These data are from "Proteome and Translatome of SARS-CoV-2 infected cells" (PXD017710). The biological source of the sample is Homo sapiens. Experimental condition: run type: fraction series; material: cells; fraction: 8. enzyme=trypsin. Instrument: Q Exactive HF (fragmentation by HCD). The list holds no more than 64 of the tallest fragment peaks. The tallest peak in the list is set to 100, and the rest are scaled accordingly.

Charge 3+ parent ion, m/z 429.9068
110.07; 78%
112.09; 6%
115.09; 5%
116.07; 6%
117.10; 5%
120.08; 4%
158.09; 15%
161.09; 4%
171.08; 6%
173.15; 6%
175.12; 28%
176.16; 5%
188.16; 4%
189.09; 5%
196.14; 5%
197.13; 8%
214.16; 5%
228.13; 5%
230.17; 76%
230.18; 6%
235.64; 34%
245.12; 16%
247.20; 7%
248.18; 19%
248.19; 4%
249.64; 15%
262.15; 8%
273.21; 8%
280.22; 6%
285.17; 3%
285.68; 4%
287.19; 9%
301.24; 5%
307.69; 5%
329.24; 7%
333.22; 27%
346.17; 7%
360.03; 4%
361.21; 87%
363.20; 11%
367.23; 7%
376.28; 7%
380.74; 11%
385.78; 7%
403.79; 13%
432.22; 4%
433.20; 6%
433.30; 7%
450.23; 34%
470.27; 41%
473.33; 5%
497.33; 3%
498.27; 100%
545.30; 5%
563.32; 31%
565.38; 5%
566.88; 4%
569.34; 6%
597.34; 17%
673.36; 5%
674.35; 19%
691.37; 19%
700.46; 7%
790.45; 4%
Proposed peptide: [+229.1629]-MHVQLSTSR [high]
Chemical formula: C51[13C]4H95N16[15N]O16S
Calculated mass: 1286.6968 Da
Neutral mass: 1286.699 Da
Peak annotations:
- 110.07: Imm-H
- 112.09: Imm-R-NH3
- 158.09: y1-NH3
- 161.09: internal-ST-CO
- 171.08: internal-ST-H2O
- 175.12: y1
- 189.09: internal-ST
- 228.13: internal-VQ
- 230.17: intact tag
- 245.12: y2-NH3
- 249.64: b2(2+)
- 262.15: y2
- 333.22: a1
- 346.17: y3-NH3
- 361.21: b1
- 363.20: y3
- 432.22: y4-H2O
- 433.20: y4-NH3
- 450.23: y4
- 470.27: a2
- 498.27: b2
- 545.30: y5-H2O
- 563.32: y5
- 569.34: a3
- 597.34: b3
- 673.36: y6-H2O
- 674.35: y6-NH3
- 691.37: y6
- 790.45: y7